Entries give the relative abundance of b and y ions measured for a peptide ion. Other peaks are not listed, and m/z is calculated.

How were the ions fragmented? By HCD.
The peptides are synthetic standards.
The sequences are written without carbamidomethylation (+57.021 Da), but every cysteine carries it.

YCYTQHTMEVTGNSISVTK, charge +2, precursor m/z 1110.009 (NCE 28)
434.261|100.0 y4
948.462|87.8 y17++
248.160|74.6 y2
853.330|72.5 b6
906.489|70.8 y9
1366.688|63.3 y13
954.377|39.3 b7
1503.747|35.8 y14
805.441|33.8 y8
1313.529|33.3 b10
1265.641|31.7 y12
1214.460|29.8 b9
324.101|29.7 b2
1134.600|29.4 y11
487.165|28.8 b3
547.345|27.2 y5
1005.557|24.8 y10
147.113|15.1 y1

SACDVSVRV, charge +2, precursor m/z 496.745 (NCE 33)
674.383|100.0 y6
834.414|94.5 y7
460.288|88.7 y4
559.356|76.7 y5
159.076|32.9 b2
417.711|15.4 y7++
373.256|13.8 y3
274.187|13.0 y2
319.107|9.6 b3
434.134|8.0 b4
905.451|4.1 y8
118.086|3.1 y1

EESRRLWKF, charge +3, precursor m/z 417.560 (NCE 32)
543.296|100.0 b8++
166.086|61.3 y1
479.249|28.8 b7++
561.314|10.4 y8++
329.667|10.2 b5++
386.209|10.1 b6++
496.793|9.2 y7++
294.181|4.3 y2
480.261|3.6 y3
259.092|2.0 b2
957.490|1.7 b7
375.227|1.3 y5++
502.226|1.2 b4

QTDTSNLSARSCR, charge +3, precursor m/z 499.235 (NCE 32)
525.759|100.0 y9++
633.796|86.9 y11++
576.283|71.5 y10++
482.243|38.1 y8++
684.320|26.3 y12++
368.680|17.9 y6++
425.222|14.9 y7++
175.119|7.3 y1
325.164|4.3 y5++
422.182|3.3 y3
661.294|3.3 b12++
581.278|3.3 b11++
230.114|2.8 b2
335.150|1.2 y2
289.645|1.0 y4++
736.352|0.9 y6

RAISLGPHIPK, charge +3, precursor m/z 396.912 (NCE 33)
428.262|100.0 b4
416.743|86.6 b8++
598.367|52.6 b6
541.346|48.2 b5
244.166|38.4 y2
147.113|24.3 y1
296.184|21.6 y5++
341.230|20.9 b3
473.285|15.4 b9++
324.695|13.3 y6++
648.383|11.2 y6
357.250|10.5 y3
591.361|7.8 y5
228.146|7.3 b2
695.420|7.2 b7
832.479|6.8 b8
494.309|5.8 y4
247.658|5.7 y4++
299.687|5.4 b6++
381.237|2.7 y7++
271.176|2.1 b5++
521.811|2.0 b10++
214.634|2.0 b4++
761.467|1.9 y7
848.499|1.1 y8

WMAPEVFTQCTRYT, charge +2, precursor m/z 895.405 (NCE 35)
1076.483|100.0 y8
1401.647|96.2 y11
318.127|80.4 b2
929.415|63.4 y7
1175.551|54.6 y9
1472.684|35.1 y12
700.308|34.3 y5
828.367|32.2 y6
540.278|22.7 y4
1304.594|19.1 y10
389.164|17.7 b3
439.230|12.7 y3
1603.724|10.5 y13

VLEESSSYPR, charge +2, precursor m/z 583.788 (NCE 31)
954.416|100.0 y8
825.374|61.4 y7
213.160|46.6 b2
696.331|41.1 y6
272.172|15.5 y2
1067.500|15.2 y9
175.119|12.9 y1
342.202|10.0 b3
435.235|6.8 y3
609.299|6.7 y5
992.457|3.8 b9

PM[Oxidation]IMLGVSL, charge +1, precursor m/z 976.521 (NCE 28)
489.220|100.0 b4
358.180|85.8 b3
758.394|63.1 b7
602.304|49.3 b5
659.326|46.7 b6
245.095|35.4 b2
845.426|28.7 b8

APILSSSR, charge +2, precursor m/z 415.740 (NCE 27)
549.299|100.0 y5
380.222|88.0 y7++
662.383|61.7 y6
436.215|54.5 y4
169.097|33.1 b2
282.181|18.3 b3
759.436|7.5 y7
349.183|6.5 y3
395.265|6.2 b4
175.119|2.9 y1
331.695|2.2 y6++
262.151|1.3 y2
482.297|0.7 b5

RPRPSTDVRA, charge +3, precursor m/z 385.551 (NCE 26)
405.714|100.0 b7++
345.224|61.6 y3
499.773|20.0 y9++
460.251|5.8 y4
745.384|5.4 y7
205.635|5.1 b3++
455.249|4.8 b8++
561.299|4.7 y5
648.331|3.4 y6
254.161|2.7 b2
373.196|2.6 y7++
451.246|1.4 y8++
410.262|1.3 b3
348.201|0.9 b6++
246.156|0.9 y2
297.677|0.7 b5++
281.153|0.4 y5++